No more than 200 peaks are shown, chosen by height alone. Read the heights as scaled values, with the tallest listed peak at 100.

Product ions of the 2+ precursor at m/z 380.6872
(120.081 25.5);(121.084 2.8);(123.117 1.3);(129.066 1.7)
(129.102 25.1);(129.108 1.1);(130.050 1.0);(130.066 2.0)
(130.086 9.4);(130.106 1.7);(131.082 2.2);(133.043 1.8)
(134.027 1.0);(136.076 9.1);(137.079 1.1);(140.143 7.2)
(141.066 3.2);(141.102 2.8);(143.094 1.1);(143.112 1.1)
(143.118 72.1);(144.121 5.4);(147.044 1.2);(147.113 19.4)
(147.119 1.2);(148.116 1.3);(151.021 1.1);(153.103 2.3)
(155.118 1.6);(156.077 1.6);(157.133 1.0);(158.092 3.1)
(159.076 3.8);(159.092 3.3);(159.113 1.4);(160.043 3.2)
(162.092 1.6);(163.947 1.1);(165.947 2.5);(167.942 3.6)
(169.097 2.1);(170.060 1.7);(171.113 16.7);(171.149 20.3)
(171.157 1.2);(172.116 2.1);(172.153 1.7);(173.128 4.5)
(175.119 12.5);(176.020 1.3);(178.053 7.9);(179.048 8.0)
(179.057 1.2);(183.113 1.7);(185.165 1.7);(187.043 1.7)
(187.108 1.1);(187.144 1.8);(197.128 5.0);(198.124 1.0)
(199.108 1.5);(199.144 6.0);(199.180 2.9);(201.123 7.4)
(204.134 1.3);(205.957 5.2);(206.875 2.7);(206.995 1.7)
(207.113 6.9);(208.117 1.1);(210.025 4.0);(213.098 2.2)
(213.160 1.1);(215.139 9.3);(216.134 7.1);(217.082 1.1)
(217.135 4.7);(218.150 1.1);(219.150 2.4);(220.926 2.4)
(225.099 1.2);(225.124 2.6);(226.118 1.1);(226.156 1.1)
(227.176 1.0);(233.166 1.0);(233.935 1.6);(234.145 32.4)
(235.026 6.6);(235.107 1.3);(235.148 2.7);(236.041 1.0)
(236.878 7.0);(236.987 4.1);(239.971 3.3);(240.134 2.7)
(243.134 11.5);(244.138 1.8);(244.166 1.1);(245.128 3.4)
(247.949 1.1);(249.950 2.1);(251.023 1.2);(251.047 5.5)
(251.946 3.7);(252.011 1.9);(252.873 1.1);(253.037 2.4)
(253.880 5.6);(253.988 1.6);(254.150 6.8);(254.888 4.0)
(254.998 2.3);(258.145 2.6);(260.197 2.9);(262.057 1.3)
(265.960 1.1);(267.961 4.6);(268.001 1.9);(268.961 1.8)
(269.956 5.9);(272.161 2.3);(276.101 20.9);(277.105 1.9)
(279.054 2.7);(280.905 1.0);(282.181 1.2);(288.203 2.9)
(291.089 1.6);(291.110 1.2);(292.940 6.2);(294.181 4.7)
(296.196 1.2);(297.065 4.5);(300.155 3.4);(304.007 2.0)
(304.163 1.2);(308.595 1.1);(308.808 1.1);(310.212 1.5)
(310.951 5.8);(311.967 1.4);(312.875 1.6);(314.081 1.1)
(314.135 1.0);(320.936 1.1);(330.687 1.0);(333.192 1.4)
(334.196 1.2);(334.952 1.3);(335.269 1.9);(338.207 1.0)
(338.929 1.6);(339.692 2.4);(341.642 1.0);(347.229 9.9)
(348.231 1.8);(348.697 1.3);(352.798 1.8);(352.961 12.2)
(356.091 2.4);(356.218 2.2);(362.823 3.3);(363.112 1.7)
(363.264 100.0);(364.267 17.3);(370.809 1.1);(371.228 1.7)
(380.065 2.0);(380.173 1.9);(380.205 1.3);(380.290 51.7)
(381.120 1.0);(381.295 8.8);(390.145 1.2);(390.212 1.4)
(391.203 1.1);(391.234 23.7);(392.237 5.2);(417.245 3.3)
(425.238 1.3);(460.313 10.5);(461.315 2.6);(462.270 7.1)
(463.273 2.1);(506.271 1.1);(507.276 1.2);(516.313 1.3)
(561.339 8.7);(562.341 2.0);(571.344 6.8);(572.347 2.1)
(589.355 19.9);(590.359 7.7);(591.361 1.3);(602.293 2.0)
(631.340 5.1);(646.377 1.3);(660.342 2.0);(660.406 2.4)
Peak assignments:
| m/z | ion |
|---|---|
| 179.048 | y1 |
| 276.101 | y2 |
| 390.145 | y3 |
| 602.293 | y5 |
| 159.076 | b2 |
| 272.161 | b3 |
| 371.228 | b4 |
| 141.066 | b2-18 |
| 254.150 | b3-18 |
| 131.082 | a2 |
| 244.166 | a3 |
| 133.043 | Imm-C(cam) |
| 277.105 | y2+i |
First choice: ASLVNPC[+57.0215], probability 40%; or something unlisted, probability 60%
Neutral mass: 759.360 Da

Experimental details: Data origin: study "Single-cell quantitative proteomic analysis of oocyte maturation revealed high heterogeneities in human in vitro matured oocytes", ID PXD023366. organism=Homo sapiens. The sample: material: oocyte (single cell); time: metaphase II; treatment: in vitro maturation. The digesting enzyme was trypsin. Recorded with HCD fragmentation (instrument: Q Exactive HF).